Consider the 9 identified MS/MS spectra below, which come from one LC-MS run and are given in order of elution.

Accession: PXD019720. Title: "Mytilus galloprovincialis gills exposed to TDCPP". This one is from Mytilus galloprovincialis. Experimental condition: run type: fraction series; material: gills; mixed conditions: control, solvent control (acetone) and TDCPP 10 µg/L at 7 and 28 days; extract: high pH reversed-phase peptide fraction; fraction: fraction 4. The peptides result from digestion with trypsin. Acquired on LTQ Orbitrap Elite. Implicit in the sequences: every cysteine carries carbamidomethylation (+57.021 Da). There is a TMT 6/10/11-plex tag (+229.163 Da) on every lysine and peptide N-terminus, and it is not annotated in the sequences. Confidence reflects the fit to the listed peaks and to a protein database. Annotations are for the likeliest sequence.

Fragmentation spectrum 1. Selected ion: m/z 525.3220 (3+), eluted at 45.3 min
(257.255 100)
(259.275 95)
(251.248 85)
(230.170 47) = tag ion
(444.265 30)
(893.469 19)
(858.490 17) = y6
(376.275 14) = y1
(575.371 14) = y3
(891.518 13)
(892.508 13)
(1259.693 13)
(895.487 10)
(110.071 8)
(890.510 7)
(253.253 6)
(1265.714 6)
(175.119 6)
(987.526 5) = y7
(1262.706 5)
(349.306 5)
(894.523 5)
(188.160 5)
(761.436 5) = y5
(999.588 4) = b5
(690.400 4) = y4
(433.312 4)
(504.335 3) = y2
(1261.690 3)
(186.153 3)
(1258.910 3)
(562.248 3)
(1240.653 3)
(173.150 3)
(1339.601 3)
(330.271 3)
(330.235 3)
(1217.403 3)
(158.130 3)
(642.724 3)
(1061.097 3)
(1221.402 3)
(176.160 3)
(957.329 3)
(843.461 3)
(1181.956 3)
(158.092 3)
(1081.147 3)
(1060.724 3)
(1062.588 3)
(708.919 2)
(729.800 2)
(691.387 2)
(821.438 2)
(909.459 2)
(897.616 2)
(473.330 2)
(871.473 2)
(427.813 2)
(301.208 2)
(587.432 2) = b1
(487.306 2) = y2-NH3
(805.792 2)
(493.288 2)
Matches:
- KEPADAQK (prob. 0.90)
Monoisotopic mass: 1572.9444 Da
Cleavages seen: 7 of 7

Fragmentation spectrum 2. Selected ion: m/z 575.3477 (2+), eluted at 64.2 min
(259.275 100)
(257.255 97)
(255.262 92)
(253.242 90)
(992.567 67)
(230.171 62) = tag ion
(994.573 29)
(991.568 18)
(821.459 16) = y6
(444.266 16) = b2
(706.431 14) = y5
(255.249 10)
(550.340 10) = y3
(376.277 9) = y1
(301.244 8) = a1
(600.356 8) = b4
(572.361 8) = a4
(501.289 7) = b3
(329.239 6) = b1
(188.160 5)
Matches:
- VDGVSSK (prob. 0.90)
Monoisotopic mass: 1148.6807 Da
Cleavages seen: 5 of 6
Source protein: Charged multivesicular body protein 1 (MGAL_10B039474, A0A8B6G3E3)

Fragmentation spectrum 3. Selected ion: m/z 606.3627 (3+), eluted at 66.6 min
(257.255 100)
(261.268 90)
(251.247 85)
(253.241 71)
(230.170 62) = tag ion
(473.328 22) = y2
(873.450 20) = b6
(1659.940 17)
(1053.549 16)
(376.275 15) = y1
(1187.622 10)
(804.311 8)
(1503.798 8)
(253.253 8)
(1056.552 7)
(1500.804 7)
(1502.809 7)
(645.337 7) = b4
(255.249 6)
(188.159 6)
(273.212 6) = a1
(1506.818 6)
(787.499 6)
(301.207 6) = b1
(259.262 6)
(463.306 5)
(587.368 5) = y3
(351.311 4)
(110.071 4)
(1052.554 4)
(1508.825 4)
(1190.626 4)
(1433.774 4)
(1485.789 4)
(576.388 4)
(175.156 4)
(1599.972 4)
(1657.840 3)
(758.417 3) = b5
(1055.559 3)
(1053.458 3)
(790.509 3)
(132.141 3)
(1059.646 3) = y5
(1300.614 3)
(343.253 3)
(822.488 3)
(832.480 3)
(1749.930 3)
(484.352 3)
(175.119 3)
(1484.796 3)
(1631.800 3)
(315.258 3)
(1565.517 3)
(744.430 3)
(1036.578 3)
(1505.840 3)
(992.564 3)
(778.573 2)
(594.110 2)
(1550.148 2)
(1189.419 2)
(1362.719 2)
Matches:
- ATNEIDKNPK (prob. 0.90)
Monoisotopic mass: 1816.0663 Da
Cleavages seen: 7 of 9
Source protein: Importin-4 (MGAL_10B038602, A0A8B6GJ29)

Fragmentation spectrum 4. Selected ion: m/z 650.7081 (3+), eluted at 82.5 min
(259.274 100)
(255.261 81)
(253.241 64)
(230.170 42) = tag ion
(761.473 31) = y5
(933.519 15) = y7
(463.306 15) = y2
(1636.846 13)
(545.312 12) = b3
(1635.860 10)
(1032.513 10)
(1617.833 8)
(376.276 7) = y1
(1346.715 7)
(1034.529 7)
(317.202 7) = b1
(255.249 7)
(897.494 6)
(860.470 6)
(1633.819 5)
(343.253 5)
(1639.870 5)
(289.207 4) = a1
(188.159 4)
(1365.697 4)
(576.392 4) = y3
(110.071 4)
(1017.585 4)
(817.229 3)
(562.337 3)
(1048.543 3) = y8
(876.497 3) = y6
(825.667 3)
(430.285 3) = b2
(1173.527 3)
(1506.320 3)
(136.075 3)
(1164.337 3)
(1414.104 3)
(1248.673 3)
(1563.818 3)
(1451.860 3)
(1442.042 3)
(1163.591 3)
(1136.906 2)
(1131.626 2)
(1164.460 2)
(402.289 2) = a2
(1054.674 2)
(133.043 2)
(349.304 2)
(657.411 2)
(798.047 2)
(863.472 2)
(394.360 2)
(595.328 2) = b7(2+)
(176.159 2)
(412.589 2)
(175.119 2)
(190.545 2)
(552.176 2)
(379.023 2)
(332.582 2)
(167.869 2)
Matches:
- SIDKDGDGQISK (prob. 0.99)
Monoisotopic mass: 1949.1038 Da
Cleavages seen: 10 of 11
Source protein: Sulfhydryl light chain (MGAL_10B003648, A0A8B6FBT9)

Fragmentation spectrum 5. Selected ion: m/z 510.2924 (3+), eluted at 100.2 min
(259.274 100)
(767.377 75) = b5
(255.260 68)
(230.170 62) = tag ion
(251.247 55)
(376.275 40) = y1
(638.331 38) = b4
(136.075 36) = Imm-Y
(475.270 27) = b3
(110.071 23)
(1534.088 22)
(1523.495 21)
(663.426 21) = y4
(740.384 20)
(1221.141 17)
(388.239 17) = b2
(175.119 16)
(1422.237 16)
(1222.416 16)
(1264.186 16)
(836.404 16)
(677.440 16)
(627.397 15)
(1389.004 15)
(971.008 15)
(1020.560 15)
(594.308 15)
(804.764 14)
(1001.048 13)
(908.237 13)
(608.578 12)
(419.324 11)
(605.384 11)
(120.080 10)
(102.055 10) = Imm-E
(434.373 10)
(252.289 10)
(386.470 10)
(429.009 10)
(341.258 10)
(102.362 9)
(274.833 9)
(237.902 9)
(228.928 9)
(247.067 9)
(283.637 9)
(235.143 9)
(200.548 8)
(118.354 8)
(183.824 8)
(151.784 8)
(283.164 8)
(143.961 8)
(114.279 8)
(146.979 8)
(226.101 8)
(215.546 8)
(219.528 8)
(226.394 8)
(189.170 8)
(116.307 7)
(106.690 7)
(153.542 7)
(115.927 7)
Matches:
- SASYEVSSLK (prob. 0.99)
Monoisotopic mass: 1527.8550 Da
Cleavages seen: 6 of 9

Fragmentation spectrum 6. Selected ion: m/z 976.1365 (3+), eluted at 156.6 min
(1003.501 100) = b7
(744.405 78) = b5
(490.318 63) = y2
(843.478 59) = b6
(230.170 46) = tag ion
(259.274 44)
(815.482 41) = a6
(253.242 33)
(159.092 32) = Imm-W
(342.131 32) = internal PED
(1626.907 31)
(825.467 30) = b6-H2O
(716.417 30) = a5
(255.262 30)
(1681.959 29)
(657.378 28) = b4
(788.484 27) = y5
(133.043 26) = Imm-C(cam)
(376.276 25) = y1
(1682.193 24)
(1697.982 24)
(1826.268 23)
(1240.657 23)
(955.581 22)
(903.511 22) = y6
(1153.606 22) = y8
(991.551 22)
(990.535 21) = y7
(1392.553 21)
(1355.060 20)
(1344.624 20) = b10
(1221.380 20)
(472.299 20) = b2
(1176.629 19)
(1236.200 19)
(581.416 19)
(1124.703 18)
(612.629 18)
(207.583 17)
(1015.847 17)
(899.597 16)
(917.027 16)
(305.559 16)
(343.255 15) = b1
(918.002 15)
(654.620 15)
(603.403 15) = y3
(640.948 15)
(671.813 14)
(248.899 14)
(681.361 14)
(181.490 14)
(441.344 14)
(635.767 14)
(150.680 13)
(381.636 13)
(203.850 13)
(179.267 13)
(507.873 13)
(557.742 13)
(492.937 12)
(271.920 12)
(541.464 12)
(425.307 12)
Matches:
- IEANSVCPEDWQDYSDANINK (prob. 0.99)
Monoisotopic mass: 2925.3856 Da
Cleavages seen: 14 of 20
Source protein: Tektin (MGAL_10B025588, A0A8B6GPN2)

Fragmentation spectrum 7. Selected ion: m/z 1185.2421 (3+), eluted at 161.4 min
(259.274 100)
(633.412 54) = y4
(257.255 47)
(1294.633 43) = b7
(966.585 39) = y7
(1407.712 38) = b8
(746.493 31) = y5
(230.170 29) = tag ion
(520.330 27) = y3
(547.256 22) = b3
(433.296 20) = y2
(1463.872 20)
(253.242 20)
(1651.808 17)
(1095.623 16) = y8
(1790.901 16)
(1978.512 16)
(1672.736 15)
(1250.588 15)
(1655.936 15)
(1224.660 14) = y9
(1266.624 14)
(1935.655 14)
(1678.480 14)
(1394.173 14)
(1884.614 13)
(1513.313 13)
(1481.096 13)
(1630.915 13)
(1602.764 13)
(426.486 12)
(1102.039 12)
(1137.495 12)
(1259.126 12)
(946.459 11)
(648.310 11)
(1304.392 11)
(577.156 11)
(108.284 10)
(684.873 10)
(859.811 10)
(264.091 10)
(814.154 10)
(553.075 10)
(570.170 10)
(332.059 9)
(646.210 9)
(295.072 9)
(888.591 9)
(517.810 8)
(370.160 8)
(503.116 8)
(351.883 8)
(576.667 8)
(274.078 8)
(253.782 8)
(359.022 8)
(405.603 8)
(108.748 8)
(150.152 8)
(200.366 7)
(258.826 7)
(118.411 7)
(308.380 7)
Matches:
- DSDKTCELPFTEGCACEEGYILSGK (prob. 0.90)
Monoisotopic mass: 3552.7031 Da
Cleavages seen: 10 of 24

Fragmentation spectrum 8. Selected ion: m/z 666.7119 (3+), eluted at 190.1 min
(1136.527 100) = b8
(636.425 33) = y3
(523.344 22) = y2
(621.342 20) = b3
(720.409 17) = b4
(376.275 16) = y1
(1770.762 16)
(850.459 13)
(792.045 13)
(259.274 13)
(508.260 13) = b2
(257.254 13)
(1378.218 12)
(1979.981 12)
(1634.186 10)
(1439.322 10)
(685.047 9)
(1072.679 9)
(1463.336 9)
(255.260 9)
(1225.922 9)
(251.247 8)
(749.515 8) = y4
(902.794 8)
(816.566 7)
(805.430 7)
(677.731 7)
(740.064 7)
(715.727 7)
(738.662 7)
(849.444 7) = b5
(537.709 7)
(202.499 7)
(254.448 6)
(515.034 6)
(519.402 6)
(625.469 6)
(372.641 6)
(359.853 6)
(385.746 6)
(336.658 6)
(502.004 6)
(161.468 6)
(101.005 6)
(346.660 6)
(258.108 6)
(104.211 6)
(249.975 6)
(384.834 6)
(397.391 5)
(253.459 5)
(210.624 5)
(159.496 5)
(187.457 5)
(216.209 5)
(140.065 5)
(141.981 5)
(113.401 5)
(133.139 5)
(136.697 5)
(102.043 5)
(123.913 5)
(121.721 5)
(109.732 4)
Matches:
- DYIVEDGDIILFK (prob. 0.99)
Monoisotopic mass: 1997.1127 Da
Cleavages seen: 9 of 12
Source protein: Obg-like ATPase 1 (MGAL_10B076908, A0A8B6FBK7)

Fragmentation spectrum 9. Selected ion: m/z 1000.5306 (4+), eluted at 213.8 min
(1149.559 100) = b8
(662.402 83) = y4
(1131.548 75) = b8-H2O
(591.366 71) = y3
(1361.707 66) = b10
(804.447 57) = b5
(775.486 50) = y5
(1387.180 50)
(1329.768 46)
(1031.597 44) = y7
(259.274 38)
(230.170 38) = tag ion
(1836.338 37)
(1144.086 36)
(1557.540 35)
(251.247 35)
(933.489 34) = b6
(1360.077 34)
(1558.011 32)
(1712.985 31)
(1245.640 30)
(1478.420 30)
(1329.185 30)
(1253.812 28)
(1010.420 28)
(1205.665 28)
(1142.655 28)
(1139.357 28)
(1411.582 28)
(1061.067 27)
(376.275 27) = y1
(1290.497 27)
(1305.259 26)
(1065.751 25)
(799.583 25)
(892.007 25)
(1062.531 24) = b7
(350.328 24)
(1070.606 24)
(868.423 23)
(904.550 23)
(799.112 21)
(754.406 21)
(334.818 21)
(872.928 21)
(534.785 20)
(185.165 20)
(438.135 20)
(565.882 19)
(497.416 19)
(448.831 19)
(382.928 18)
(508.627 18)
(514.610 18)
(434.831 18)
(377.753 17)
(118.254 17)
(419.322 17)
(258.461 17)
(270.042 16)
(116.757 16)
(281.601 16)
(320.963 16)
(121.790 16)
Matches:
- SCLTLEESLVNQAENPSLVIEDPTVQQLATNK (prob. 0.90)
Monoisotopic mass: 3998.0924 Da
Cleavages seen: 10 of 31
Source protein: Signal transducer and activator of transcription 5B (MGAL_10B092482, A0A8B6EWX1)